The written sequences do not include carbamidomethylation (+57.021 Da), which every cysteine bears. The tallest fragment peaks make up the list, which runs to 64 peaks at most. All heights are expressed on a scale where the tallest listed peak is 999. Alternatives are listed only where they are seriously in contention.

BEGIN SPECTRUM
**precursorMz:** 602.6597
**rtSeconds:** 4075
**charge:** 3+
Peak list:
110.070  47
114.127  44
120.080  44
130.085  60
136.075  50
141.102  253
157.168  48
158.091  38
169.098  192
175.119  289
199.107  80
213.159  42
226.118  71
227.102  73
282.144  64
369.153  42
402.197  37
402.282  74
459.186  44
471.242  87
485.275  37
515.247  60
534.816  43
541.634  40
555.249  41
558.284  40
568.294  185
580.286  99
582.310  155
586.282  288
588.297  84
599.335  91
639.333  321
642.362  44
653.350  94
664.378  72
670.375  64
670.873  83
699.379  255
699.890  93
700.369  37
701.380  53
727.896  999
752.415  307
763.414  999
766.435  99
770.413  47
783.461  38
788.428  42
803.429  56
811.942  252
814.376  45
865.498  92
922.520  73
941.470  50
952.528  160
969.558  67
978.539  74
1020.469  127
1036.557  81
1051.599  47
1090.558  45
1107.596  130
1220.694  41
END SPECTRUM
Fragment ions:
ion	m/z
y1 +R	175.119
y6	568.294
y7 +A	639.333
y8 +I	752.415
y9 +L	865.498
y10 +G	922.520
y11 +N	1036.557
y12 +A	1107.596
y13 +L	1220.694
b5	515.247
b6 +A	586.282
b8 +LA	770.413
b10 +NG	941.470
y1-NH3	158.091
a6	558.284
Imm-H	110.070
Top hit: [Dimethyl]-VDSANALANGLIAGGHAAR
Match probability: 0.90
PTMs: dimethylation on the N-terminus
Chemical formula: C76H128N26O25
Mass error: +1.6 ppm
Intensity explained: 27%
Cleavages seen: 10 of 18
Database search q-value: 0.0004
Taxon: Mus musculus
Precursor neutral mass: 1804.957 Da

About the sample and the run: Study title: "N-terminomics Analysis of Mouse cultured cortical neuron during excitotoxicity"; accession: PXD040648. The sample comes from Mus musculus. The study asks which neuronal proteins are proteolytically processed during glutamate-induced excitotoxicity, using N-terminomics (TAILS) on cultured mouse cortical neurons. Untreated neurons and neurons treated with 100 µM glutamate, with or without 20 µM calpeptin, for 30 or 240 min were differentially dimethyl-labelled and combined 1:1, in three biological replicates. These runs appear to be fractions of a calpeptin plus glutamate, 240 min, replicate 3 mix. Sample conditions: strain: C57BL/6; material: primary cortical neurons (embryonic, 7 days in vitro); medium: neurobasal medium with B27; extract: N-terminal peptide enrichment (TAILS); fraction: fraction 2. The proteins underwent trypsin digestion. The instrument was LTQ Orbitrap, and the fragmentation method was HCD.